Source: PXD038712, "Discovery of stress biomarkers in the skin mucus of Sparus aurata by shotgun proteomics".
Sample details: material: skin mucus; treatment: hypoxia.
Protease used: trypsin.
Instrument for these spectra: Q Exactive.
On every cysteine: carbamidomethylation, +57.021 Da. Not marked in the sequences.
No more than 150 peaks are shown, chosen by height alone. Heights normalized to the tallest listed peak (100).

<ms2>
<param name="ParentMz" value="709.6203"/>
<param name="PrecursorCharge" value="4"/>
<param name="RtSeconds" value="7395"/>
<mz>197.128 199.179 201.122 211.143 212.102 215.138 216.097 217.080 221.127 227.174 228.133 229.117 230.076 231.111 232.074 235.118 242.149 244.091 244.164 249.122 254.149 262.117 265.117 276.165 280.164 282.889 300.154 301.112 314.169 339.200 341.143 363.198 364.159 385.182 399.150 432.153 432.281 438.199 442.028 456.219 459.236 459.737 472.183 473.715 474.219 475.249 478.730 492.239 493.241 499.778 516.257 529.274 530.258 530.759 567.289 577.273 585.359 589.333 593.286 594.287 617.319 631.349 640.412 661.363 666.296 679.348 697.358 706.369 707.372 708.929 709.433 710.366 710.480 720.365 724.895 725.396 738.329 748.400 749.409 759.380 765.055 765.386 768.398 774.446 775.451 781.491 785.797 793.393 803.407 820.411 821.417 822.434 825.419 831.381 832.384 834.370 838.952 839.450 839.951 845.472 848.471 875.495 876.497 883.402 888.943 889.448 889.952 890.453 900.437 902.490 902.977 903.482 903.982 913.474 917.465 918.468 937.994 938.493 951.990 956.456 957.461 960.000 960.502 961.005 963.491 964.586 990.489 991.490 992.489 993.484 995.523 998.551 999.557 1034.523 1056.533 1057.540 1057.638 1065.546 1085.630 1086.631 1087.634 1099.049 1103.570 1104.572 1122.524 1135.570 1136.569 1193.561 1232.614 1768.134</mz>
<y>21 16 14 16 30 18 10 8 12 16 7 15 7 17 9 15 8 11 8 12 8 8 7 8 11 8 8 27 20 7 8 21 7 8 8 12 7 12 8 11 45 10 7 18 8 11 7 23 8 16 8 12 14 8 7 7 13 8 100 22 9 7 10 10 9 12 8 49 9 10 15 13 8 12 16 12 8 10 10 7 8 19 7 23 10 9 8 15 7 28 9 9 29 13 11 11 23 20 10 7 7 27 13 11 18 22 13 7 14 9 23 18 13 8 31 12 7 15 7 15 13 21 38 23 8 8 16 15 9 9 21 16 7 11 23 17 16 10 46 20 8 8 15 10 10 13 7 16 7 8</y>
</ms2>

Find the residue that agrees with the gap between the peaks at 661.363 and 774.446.
Spacing 113.083 -> leucine or isoleucine (L/I), residue mass 113.084.

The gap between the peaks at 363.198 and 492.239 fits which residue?
A gap of 129.041 fits glutamate (E), residue mass 129.043.

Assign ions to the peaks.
[(276.165, "y2 +TR"), (363.198, "y3 +S"), (492.239, "y4 +E"), (593.286, "y5 +T"), (706.369, "y6 +I"), (820.411, "y7 +N"), (917.465, "y8 +P"), (459.236, "y8++"), (516.257, "y9++ +N"), (229.117, "b2 +LD"), (661.363, "b5 +RYL"), (774.446, "b6 +L"), (875.495, "b7 +T"), (1085.630, "b9 +PL"), (724.895, "b12++ +PHE"), (838.952, "b14++ +LD"), (902.977, "b15++ +Q"), (960.000, "b16++ +N"), (1065.546, "b18++ +PN"), (748.400, "b19+++ +I"), (900.437, "y8-NH3"), (1056.533, "b18-H2O++"), (201.122, "a2"), (1057.638, "a9"), (364.159, "internal-PHE"), (459.737, "y8++ 13C"), (493.241, "y4 13C"), (594.287, "y5 13C"), (707.372, "y6 13C"), (725.396, "b12++ 13C"), (775.451, "b6 13C"), (821.417, "y7 13C"), (839.450, "b14++ 13C"), (839.951, "b14++ 13C2"), (876.497, "b7 13C"), (903.482, "b15++ 13C"), (903.982, "b15++ 13C2"), (918.468, "y8 13C"), (960.502, "b16++ 13C"), (961.005, "b16++ 13C2"), (1086.631, "b9 13C"), (1087.634, "b9 13C2")]

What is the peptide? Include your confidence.
LDRYLLTPLPHELDQNPNITESTR
ID confidence: 0.99
Other possibilities: none close

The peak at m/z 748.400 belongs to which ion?
You are looking at b19+++ at m/z 748.400, which corresponds to the first 19 residues (LDRYLLTPLPHELDQNPNI), charge 3+.

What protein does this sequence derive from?
Chloride intracellular channel protein 2 (CLIC3, A0A671W8S0), residues 139 to 162.